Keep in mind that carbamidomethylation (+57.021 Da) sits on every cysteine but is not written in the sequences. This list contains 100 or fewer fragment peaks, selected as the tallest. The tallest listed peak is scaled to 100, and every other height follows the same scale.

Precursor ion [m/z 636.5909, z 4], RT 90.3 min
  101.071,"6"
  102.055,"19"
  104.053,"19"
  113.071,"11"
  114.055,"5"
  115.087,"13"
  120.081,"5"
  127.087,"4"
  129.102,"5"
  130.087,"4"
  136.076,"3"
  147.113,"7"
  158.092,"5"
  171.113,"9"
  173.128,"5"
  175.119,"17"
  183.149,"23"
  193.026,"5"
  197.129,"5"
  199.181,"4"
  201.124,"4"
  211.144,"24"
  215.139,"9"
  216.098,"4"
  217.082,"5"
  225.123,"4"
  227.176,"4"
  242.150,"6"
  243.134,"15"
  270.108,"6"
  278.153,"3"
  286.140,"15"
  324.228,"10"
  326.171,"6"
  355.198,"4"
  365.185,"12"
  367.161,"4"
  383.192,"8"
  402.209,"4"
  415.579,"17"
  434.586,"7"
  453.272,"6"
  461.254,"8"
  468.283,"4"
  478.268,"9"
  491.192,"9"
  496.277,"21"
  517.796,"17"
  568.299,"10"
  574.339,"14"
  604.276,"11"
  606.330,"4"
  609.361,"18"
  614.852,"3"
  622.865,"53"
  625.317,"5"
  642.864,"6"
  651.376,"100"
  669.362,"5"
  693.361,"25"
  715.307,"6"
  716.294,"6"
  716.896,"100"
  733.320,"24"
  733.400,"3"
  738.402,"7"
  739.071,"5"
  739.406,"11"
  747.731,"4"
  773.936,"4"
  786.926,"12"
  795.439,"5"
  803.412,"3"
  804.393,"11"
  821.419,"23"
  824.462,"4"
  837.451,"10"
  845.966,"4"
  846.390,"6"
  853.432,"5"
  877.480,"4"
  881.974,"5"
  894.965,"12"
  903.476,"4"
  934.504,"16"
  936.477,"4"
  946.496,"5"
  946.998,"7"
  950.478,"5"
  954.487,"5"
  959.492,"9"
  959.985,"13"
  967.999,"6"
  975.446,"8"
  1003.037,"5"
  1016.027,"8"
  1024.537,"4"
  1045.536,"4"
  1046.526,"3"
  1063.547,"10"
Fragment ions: 175.119 = y1 | 461.254 = y7^2 | 517.796 = y8^2 | 574.339 = y9^2 | 622.865 = y10^2 | 415.579 = y10^3 | 651.376 = y11^2 | 434.586 = y11^3 | 716.896 = y12^2 | 478.268 = y12^3 | 795.439 = y13^2 | 845.966 = y14^2 | 903.476 = y15^2 | 967.999 = y16^2 | 1024.537 = y17^2 | 171.113 = b2 | 286.140 = b3 | 383.192 = b4 | 496.277 = b5 | 609.361 = b6 | 738.402 = b7 | 853.432 = b8 | 954.487 = b9 | 946.998 = b17^2 | 158.092 = y1-17 | 642.864 = y11-17^2 | 786.926 = y13-17^2 | 837.451 = y14-17^2 | 894.965 = y15-17^2 | 959.492 = y16-17^2 | 1016.027 = y17-17^2 | 365.185 = b4-18 | 803.412 = b15-17^2 | 355.198 = a4 | 468.283 = a5 | 183.149 = int(PL-28) | 199.181 = int(LL-28) | 211.144 = int(PL) | 215.139 = int(LE-28) | 217.082 = int(DT) | 225.123 = int(LE-18) | 227.176 = int(LL) | 243.134 = int(LE) | 270.108 = int(GDP) | 324.228 = int(PLL) | 326.171 = int(DPL) | 453.272 = int(PLLE) | 568.299 = int(PLLED) | 102.055 = imm. E | 104.053 = imm. M | 959.985 = y16-17^2 13C
Candidates, best first: {"IGDPLLEDTR(+0.98)MGPLINRPHLER": 0.99}
Mods: citrullination on R10
Error: +0.7 ppm
Bonds covered: 16 of 21
Protein: 4-trimethylaminobutyraldehyde dehydrogenase (ALDH9A1, P49189)
Location: 317-338
Measured neutral mass: 2542.334 Da
Order not shown by the fragments: I1-G2, N16-R17, P18-E21

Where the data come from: The sample material stems from Homo sapiens. Sample conditions: material: saliva; clinical group: healthy; fraction: 6. Proteins were cut into peptides with trypsin. The data were collected using HCD fragmentation.